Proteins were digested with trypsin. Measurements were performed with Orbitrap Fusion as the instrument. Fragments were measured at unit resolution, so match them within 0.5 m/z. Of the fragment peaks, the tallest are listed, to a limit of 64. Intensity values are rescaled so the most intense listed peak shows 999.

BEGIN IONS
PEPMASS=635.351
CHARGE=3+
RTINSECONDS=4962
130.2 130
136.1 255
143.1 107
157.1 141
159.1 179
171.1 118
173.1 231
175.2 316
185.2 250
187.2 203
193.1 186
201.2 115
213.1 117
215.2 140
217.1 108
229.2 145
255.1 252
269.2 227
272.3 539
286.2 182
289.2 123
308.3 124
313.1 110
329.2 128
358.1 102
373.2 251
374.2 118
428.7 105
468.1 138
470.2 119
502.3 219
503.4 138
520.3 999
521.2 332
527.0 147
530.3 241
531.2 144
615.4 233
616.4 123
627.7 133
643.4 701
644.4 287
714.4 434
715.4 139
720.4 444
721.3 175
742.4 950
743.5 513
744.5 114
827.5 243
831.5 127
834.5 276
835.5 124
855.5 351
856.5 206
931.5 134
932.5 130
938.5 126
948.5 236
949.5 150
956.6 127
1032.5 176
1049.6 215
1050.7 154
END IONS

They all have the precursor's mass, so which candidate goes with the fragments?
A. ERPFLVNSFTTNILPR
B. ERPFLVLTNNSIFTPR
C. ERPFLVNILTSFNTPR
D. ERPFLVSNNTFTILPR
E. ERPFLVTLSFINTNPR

ERPFLVLTNNSIFTPR, listed as B. b and y ions with a match: 11 for A, 18 for B, 14 for C, 10 for D and 13 for E.

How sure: 99%
What each peak is: 520.3 y4 | 742.4 b6 | 643.4 b5 | 272.3 y2 | 743.5 b6 iso1 | 720.4 y6 | 714.4 a6 | 855.5 b7 | 521.2 y4 iso1 | 175.2 y1 | 644.4 b5 iso1 | 834.5 y7 | 255.1 y2-NH3 | 373.2 y3 | 827.5 a7 | 530.3 b4 | 948.5 y8 | 269.2 b2-NH3 | 502.3 y4-H2O or a4 | 1049.6 y9 | 856.5 b7 iso1 | 187.2 y3^2 | 286.2 b2 | 1032.5 y9-NH3 | 721.3 y6 iso1 | 1050.7 y9 iso1 | 949.5 y8 iso1 | 527.0 b9-H2O^2 | 157.1 y1-H2O | 931.5 y8-NH3 | 956.6 b8 | 938.5 b8-H2O | 835.5 y7 iso1